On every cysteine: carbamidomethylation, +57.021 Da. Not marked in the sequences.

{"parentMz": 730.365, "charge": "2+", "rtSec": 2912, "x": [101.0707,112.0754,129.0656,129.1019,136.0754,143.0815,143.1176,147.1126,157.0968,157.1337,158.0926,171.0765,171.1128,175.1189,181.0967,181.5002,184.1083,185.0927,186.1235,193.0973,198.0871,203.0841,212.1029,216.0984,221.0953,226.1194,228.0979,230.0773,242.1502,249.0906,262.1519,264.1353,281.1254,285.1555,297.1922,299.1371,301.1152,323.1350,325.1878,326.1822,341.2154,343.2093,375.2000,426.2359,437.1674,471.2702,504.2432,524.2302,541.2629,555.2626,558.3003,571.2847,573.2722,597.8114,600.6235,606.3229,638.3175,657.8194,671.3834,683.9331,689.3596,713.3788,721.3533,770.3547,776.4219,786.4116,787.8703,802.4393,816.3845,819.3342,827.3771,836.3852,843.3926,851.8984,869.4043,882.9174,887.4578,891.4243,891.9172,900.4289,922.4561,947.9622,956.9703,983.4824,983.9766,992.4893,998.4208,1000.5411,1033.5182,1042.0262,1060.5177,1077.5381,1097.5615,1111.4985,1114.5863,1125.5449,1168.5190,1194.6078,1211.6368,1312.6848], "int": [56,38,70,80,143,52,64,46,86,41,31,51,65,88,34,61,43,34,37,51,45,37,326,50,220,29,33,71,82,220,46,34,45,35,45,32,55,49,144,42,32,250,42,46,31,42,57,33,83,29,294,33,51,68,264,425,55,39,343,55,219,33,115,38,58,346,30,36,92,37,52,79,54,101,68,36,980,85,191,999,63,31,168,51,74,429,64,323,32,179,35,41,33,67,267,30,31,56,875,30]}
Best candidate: M(+15.99)TPNITDISQPAR
ID confidence: firm, 99%
Mods: oxidation on M1
Formula: C60H102N18O22S
Calculated mass: 1458.7137 Da
Backbone bonds with an ion: 11 of 12
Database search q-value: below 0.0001
Source protein: dihydropyrimidine dehydrogenase (NADP(+)) (KIW84_010769, A0A9D4YPW3)
Location: 228-240
Taxon: Pisum sativum
Observed mass: 1458.715 Da
Fragment assignments: 101.07 -> Imm-Q, 158.09 -> y_1-NH3, 175.12 -> y_1, 184.11 -> int(PN-CO), 185.09 -> b_2-CH4SO, 212.10 -> int(PN), 221.10 -> a_2, 226.12 -> int(QP), 249.09 -> b_2, 325.19 -> int(PNI), 326.18 -> y_3-NH3, 343.21 -> y_3, 426.24 -> int(TPNI), 471.27 -> y_4, 541.26 -> int(PNITD), 555.26 -> b_5-H2O, 558.30 -> y_5, 573.27 -> b_5, 597.81 -> y_11-NH3++, 606.32 -> y_11++, 671.38 -> y_6, 721.35 -> prec-H2O++, 786.41 -> y_7, 887.46 -> y_8, 1000.54 -> y_9, 1097.56 -> y_10-NH3, 1114.59 -> y_10, 1194.61 -> y_11-NH3, 1211.64 -> y_11, 1312.68 -> y_12
Further peaks fit a co-eluting peptide: GASTGYDNAVALPAGGRGDEEELGKENNK/4 at m/z 730.60, with 129.07 -> b_2, 147.11 -> y_1, 216.10 -> b_3, 375.20 -> y_3, 504.24 -> y_4, 689.36 -> y_6, 802.44 -> y_7

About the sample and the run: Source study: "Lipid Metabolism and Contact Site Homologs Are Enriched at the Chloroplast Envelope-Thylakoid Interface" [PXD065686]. The sample was prepared from Lathyrus oleraceus. Conditions of this sample: material: chloroplast membrane fraction; extract: sucrose gradient membrane fraction, in-gel tryptic digest. Proteins were subjected to digestion with trypsin. These spectra were measured on Orbitrap Eclipse.